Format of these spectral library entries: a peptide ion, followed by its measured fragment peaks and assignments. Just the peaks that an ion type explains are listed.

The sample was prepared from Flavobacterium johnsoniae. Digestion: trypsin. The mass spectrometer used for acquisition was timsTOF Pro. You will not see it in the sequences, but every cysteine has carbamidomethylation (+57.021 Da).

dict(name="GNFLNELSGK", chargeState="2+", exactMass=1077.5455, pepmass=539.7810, peaks=[(291.164,231,"y3"),(301.125,95,"b3-H2O"),(319.139,445,"b3"),(404.252,319,"y4"),(432.222,163,"b4"),(444.210,132,"int. NELS"),(454.250,116,"y8++"),(533.295,182,"y5"),(647.337,999,"y6"),(760.423,709,"y7"),(907.489,357,"y8")])
How sure: 0.99

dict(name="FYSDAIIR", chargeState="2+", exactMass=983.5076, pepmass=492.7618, peaks=[(283.145,379,"a2"),(401.282,106,"y3"),(472.324,400,"y4"),(587.353,439,"y5"),(674.380,999,"y6"),(837.442,615,"y7")])
How sure: 0.99

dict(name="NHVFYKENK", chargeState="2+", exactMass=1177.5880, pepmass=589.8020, peaks=[(235.081,519,"b2-NH3"),(252.110,892,"b2"),(261.157,96,"y2"),(351.174,255,"b3"),(372.189,259,"y3-H2O"),(481.217,198,"b4-NH3"),(498.247,139,"b4"),(508.239,133,"b8-NH3++"),(663.338,84,"y5-H2O"),(664.334,94,"y5-NH3"),(681.360,249,"y5"),(828.421,999,"y6"),(918.450,263,"b7"),(927.490,970,"y7"),(1064.553,370,"y8")])
How sure: 0.99